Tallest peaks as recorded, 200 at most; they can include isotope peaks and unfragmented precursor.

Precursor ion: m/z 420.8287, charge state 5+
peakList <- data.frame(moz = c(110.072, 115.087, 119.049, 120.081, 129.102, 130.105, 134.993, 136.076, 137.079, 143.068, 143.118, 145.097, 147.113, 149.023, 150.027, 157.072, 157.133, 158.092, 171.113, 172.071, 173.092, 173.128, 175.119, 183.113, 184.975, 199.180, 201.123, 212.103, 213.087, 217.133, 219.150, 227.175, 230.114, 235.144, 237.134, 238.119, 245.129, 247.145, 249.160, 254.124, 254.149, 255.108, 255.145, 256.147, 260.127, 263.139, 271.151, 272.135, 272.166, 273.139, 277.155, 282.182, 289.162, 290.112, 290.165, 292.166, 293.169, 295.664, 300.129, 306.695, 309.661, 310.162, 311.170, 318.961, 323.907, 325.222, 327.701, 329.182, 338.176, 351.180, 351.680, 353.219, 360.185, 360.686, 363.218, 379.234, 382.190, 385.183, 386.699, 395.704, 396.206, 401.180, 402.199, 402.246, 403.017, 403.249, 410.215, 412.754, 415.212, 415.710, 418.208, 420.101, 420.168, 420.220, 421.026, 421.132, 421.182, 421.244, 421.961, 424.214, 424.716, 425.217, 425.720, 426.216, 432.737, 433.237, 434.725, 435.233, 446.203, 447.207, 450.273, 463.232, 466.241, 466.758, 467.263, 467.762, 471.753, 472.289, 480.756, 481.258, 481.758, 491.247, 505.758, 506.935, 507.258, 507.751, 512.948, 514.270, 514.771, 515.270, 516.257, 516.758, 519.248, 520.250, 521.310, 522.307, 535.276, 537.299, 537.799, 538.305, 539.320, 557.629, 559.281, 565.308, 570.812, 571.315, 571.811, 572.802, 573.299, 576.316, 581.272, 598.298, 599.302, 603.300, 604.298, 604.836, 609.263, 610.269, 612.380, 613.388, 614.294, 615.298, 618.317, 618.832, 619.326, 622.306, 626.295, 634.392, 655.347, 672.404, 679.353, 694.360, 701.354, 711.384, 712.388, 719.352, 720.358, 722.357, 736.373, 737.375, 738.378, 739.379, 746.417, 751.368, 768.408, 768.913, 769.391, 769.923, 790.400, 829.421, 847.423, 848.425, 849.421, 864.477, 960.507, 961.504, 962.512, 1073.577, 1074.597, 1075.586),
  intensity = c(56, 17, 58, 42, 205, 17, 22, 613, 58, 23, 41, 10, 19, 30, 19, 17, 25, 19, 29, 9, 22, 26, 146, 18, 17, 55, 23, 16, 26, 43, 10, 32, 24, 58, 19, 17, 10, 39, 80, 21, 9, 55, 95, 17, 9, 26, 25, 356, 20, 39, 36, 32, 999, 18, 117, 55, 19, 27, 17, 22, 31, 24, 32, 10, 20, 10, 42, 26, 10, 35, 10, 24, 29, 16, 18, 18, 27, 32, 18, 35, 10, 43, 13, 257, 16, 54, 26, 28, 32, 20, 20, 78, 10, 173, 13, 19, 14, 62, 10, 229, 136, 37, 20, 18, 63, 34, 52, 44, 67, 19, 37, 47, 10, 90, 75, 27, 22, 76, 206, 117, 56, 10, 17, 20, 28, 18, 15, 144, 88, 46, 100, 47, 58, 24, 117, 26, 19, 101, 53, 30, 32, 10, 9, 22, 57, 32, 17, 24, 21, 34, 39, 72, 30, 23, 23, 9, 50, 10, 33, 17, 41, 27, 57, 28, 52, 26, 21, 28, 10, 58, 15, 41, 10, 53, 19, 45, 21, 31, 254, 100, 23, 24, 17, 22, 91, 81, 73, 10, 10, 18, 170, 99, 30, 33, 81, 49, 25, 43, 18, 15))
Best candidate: PFHHVTAGLLYKGNYLNR - 99%
Molecular formula: C98H146N28O24
Theoretical neutral mass: 2099.1065 Da
Share of listed intensity explained: 64%
Backbone bonds with an ion: 16 of 17
Organism: Homo sapiens
Peak assignments: 175.119 = y1, 289.162 = y2, 402.246 = y3, 565.308 = y4, 679.353 = y5, 736.373 = y6, 864.477 = y7, 432.737 = y7++, 514.270 = y8++, 570.812 = y9++, 245.129 = b2, 382.190 = b3, 519.248 = b4, 260.127 = b4++, 618.317 = b5, 309.661 = b5++, 360.185 = b6++, 790.400 = b7, 395.704 = b7++, 847.423 = b8, 424.214 = b8++, 960.507 = b9, 480.756 = b9++, 1073.577 = b10, 537.299 = b10++, 618.832 = b11++, 711.384 = b13++, 768.408 = b14++, 158.092 = y1-NH3, 271.151 = y2-H2O, 272.135 = y2-NH3, 505.758 = y8-NH3++, 701.354 = b6-H2O, 351.180 = b6-H2O++, 386.699 = b7-H2O++, 829.421 = b8-H2O, 415.212 = b8-H2O++, 471.753 = b9-H2O++, 217.133 = a2, 143.118 = internal GL-CO, 145.097 = internal TA-CO, 171.113 = internal GL, 172.071 = internal GN, 173.092 = internal TA, 173.128 = internal VT-CO, 183.113 = internal VT-H2O, 199.180 = internal LL-CO, 201.123 = internal VT, 212.103 = internal TAG-H2O, 227.175 = internal LL, 230.114 = internal TAG, 237.134 = internal HV, 249.160 = internal LY-CO, 277.155 = internal LY, 292.166 = internal YK, 329.182 = internal VTAG, 463.232 = internal YKGN, 110.072 = immonium H, 120.081 = immonium F, 136.076 = immonium Y, 137.079 = immonium Y 13C, 273.139 = y2-NH3 13C, 290.165 = y2 13C, 293.169 = internal YK 13C, 310.162 = b5++ 13C, 351.680 = b6-H2O++ 13C, 360.686 = b6++ 13C, 396.206 = b7++ 13C, 403.249 = y3 13C, 415.710 = b8-H2O++ 13C, 424.716 = b8++ 13C, 425.217 = b8++ 13C2, 425.720 = b8++ 13C3, 433.237 = y7++ 13C, 481.258 = b9++ 13C, 481.758 = b9++ 13C2, 514.771 = y8++ 13C, 515.270 = y8++ 13C2, 520.250 = b4 13C, 537.799 = b10++ 13C, 538.305 = b10++ 13C2, 571.315 = y9++ 13C, 737.375 = y6 13C, 738.378 = y6 13C2, 768.913 = b14++ 13C, 848.425 = b8 13C, 849.421 = b8 13C2, 961.504 = b9 13C, 962.512 = b9 13C2

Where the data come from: The sample material stems from Homo sapiens. MS/MS fragmentation: HCD.